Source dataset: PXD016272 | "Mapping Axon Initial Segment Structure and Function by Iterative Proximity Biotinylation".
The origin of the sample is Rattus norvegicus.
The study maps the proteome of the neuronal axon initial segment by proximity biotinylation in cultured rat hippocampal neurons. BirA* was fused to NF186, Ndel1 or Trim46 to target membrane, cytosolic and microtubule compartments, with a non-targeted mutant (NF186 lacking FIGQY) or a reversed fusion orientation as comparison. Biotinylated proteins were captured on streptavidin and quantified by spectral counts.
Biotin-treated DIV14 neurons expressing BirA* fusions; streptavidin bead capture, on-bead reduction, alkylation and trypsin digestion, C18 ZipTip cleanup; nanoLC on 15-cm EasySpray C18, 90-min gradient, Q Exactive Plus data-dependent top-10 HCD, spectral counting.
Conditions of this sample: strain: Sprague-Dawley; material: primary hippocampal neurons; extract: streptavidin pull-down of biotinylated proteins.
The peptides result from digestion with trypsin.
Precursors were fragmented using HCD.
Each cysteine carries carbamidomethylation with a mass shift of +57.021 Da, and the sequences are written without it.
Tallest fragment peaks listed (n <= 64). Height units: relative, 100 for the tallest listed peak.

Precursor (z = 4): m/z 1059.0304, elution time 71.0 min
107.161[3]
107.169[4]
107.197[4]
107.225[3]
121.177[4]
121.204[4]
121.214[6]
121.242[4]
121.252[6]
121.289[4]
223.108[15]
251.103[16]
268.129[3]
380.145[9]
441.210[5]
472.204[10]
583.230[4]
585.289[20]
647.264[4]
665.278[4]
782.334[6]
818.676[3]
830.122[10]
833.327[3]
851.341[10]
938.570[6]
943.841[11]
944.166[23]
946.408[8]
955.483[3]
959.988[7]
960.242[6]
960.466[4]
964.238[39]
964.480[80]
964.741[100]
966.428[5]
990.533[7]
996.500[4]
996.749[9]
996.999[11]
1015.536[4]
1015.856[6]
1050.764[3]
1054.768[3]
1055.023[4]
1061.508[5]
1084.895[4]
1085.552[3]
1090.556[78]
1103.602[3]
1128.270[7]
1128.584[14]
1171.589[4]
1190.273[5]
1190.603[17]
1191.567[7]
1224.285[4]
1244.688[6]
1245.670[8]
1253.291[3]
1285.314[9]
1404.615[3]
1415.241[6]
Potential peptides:
#1 SYEPSTGEIPQSQPEDPVSPKPPPTFMELEPKPTAPSIK 90%
Mods: none
Monoisotopic mass: 4232.0875 Da
Backbone bonds with an ion: 10 of 38
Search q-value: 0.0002
Organism: Rattus norvegicus
Order not shown by the fragments: S1-Y2, P4-T6, G7-E8, P10-Q11, S12-Q13, P14-D16, P17-K21, P22-E30, P31-K39
Fragment ions: 938.570 (y9); 990.533 (y18^2); 1244.688 (y23^2); 830.122 (y23^3); 1415.241 (y26^2 +PED); 943.841 (y26^3); 1015.536 (y28^3 +SQ); 1090.556 (y30^3 +PQ); 1128.270 (y31^3 +I); 1190.273 (y33^3 +GE); 1285.314 (y36^3 +PST); 996.500 (y37^4 +E); 251.103 (b2 +SY); 380.145 (b3 +E); 665.278 (b6 +PST); 851.341 (b8 +GE); 1404.615 (b13); 647.264 (b6-H2O); 833.327 (b8-H2O); 946.408 (b9-H2O); 223.108 (a2); 1054.768 (precursor-NH3^4); 441.210 (int PQSQ); 472.204 (int PSTGE); 585.289 (int PSTGEI); 996.749 (y37^4 13C); 996.999 (y37^4 13C2); 1055.023 (precursor-NH3^4 13C); 1190.603 (y33^3 13C)